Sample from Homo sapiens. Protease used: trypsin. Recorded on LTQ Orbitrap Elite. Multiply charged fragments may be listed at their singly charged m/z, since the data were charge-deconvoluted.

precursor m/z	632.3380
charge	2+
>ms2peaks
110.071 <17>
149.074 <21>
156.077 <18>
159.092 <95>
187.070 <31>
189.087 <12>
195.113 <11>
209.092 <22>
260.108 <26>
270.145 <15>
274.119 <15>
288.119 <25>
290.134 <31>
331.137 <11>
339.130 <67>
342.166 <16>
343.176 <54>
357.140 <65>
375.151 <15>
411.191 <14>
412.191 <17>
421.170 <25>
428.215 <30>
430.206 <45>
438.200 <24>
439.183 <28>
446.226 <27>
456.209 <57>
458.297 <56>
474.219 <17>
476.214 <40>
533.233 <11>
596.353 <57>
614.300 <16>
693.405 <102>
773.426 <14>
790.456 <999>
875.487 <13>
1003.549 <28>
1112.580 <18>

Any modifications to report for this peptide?
No.

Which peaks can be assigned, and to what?
187.070 (b2); 189.087 (TS internal); 195.113 (PP internal); 288.119 (b3); 357.140 (b4-H2O); 375.151 (b4); 446.226 (a5); 456.209 (b5-H2O); 474.219 (b5); 596.353 (y6); 693.405 (y7); 773.426 (y8-NH3); 790.456 (y8)

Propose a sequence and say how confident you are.
GETSVPPPPAVGR
Chance of being right: 99%

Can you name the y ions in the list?
y6, y7 and y8.

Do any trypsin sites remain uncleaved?
No site was missed.

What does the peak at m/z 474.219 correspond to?
Identity of m/z 474.219: b5 - the first 5 residues (GETSV), charge 1+.

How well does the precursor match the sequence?
theoretical_mz=632.3382; error=-0.4 ppm.